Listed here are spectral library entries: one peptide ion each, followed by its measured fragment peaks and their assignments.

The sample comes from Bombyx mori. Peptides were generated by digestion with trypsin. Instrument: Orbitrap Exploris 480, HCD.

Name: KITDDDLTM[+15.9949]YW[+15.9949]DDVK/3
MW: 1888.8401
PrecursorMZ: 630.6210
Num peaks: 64
158.093 49
159.092 17 imm(W)
169.134 67
171.113 10
173.128 11
175.088 26
175.119 31
185.165 13
197.129 67
197.163 11
201.123 15
204.135 17
205.097 24
205.145 13
215.140 10
229.118 10
233.139 22
234.145 17
246.182 46 y2+
249.123 16
261.131 13
275.172 13
277.118 12
288.203 20
305.162 25
326.172 85
357.179 10
392.144 13
402.217 12
416.194 31
433.135 18
434.206 24
445.178 10
447.135 13
473.241 26
476.237 27 y4+
478.265 100
490.268 10
519.785 20
524.291 10
560.287 11
573.289 11 b5+
587.335 24
596.200 13
613.307 18
621.824 16
678.312 33 y5+
688.316 56 b6+
700.401 20
701.407 32
743.440 19
744.408 17
749.352 10
769.394 18
773.403 14 a7+
801.400 20 b7+
841.372 49 y6+
858.469 54
884.441 23 b8-H2O+
902.451 12 b8+
924.412 16 y7-CH4SO+
955.525 49
982.510 40
988.406 19 y7+
Assignment confidence: 90%

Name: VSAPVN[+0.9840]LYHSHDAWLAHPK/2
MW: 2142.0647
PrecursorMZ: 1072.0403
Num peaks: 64
169.097 15 b2-H2O+
169.134 14 PV-CO internal
181.109 10 AH-CO internal
197.129 9 PV internal
209.103 7 AH internal
226.155 18 y2-H2O+
235.119 16 HP internal
240.135 17 b3-H2O+
244.166 100 y2+
312.156 20 PVN[+0.9840] internal
337.189 7 b4-H2O+
345.203 8
355.198 10 b4+
363.215 13 y3-H2O+
381.225 33 y3+
425.241 13 PVN[+0.9840]L internal
452.264 15 y4+
565.352 10 y5+
649.824 9 y11++
725.362 7 PVN[+0.9840]LYH internal
731.357 8 y12++
751.427 9 y6+
753.355 10
781.367 8 b14-NH3++
787.898 28 y13++
789.871 7 b14++
808.396 6
822.466 20 y7+
845.417 26 y14++
881.937 9 b16++
882.436 11 b16++ isotope
918.422 13
936.466 9
937.485 16 y8+
943.473 33 y16++
950.464 12 b17++
978.992 8 y17++
979.492 12 y17++ isotope
982.499 10 b9+
1010.452 8
1023.004 6
1055.489 8
1063.044 8 prec-H2O++
1063.538 12 prec-NH3++
1074.547 14 y9+
1161.582 26 y10+
1194.572 9
1298.641 21 y11+
1309.598 11
1321.614 15 b12+
1392.663 7 b13+
1446.663 8
1461.707 21 y12+
1463.687 7
1505.724 12
1574.791 10 y13+
1578.739 11 b14+
1689.828 13 y14+
1690.828 15 y14+ isotope
1691.821 20 b15+
1692.800 11
1762.871 30 b16+
1764.835 12
1899.921 10 b17+
Assignment confidence: 99%